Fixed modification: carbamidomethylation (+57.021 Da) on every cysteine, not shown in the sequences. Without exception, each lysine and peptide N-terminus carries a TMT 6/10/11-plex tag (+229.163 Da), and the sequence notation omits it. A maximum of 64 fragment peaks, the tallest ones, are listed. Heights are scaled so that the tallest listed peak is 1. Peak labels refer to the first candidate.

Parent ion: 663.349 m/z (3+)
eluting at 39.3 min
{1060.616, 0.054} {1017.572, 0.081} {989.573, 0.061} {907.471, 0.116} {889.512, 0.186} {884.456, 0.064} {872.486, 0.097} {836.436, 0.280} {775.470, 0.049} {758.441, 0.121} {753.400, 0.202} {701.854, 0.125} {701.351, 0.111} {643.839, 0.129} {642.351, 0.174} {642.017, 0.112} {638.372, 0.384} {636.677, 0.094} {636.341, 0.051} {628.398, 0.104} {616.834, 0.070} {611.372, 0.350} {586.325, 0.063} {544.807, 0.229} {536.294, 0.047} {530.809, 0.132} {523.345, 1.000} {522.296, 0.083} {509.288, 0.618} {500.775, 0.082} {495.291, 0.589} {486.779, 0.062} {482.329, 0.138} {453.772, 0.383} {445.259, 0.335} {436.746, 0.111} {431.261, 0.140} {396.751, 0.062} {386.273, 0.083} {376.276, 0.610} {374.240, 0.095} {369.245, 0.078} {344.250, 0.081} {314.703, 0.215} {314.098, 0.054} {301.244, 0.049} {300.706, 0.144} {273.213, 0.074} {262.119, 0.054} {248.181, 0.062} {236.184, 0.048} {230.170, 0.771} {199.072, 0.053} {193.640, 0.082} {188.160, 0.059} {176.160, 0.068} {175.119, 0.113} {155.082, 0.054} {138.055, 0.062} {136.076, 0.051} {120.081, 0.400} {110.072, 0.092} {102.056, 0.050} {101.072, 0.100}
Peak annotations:
101.072,imm. Q
102.056,imm. E
120.081,imm. F
193.640,b1 2+
230.170,cleaved tag
262.119,internal-FN
314.703,b3 2+
376.276,y1
386.273,b1
436.746,b5-NH3 2+
445.259,b5 2+
482.329,b2-NH3
500.775,b6-NH3 2+
509.288,b6 2+
523.345,y2
536.294,b7-NH3 2+
544.807,b7 2+
611.372,b3-NH3
628.398,b3
638.372,y3
642.017,precursor-CH4SO 3+
642.351,precursor-CH4SO 3+ isotope
753.400,y4
758.441,b4-NH3
775.470,b4
836.436,y5-CH4SO
872.486,b5-NH3
889.512,b5
907.471,y6-CH4SO
989.573,a6
1017.572,b6
Suggested sequence: RLEFNQAM(ox)DDFK (99%)
Modifications: oxidation on M8 | Molecular formula: C82[13C]8H140N20[15N]2O26S | Calculated mass: 1987.0239 Da | Bond coverage: 10 of 11 | Protein's organism: Mus musculus | Measured neutral mass: 1987.025 Da

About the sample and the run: The material is from Mus musculus. Experimental condition: strain: C57BL/6 background; material: tibialis anterior muscle; health: mixed: healthy and Duchenne muscular dystrophy models; time: 16 weeks of age; multiplexed genotypes: wild type, mdx, mdx52 (3 mice each); fraction: IEF fraction 55. The proteins were cleaved with trypsin. The instrument was Q Exactive, and the fragmentation method was HCD.